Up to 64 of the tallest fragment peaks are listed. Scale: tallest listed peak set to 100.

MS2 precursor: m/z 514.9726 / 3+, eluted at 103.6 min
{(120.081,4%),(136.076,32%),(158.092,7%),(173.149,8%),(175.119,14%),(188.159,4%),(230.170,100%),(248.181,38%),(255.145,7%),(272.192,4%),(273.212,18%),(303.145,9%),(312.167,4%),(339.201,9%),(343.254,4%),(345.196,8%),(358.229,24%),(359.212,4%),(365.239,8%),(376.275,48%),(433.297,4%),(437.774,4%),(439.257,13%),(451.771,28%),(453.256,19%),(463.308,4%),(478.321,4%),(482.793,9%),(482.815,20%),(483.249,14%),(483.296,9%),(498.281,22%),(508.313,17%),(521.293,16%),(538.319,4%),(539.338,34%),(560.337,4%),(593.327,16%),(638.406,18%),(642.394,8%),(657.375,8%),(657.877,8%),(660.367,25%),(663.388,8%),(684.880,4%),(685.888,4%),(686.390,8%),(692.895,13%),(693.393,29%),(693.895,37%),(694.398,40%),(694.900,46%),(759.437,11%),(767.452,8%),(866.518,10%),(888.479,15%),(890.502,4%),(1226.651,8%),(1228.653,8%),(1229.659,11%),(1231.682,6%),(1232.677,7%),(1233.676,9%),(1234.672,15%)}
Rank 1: (tmt)-QYRVEVYK(tmt)
Chance of being right: 0.99
Other possibilities: n/a
Bond coverage: 7 of 7; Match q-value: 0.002; Protein match: DNA mismatch repair protein Msh2 (MSH2, P43246); Measured neutral mass: 1541.896 Da
Explained peaks: Imm-Y 136.08; intact tag 230.17; b3^2 339.20; b1 358.23; y1 376.28; b5^2 453.26; b2 521.29; y2 539.34; y3 638.41; b3-NH3 660.37; b4-NH3 759.44; y4 767.45; y5 866.52; b5-NH3 888.48

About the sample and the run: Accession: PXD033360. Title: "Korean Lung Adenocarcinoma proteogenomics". Source species: Homo sapiens. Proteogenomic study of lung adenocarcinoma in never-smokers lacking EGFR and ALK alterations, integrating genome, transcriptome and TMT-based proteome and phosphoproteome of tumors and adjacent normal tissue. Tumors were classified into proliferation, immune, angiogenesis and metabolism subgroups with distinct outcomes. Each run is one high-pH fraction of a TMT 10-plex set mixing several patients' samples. Recorded for this sample: material: lung tissue; clinical group: never-smoker lung adenocarcinoma without EGFR or ALK alteration; extract: tryptic peptides, high-pH reversed-phase fraction, global proteome; fraction: 3. Protease: trypsin. Instrument: Q Exactive; fragmentation: HCD.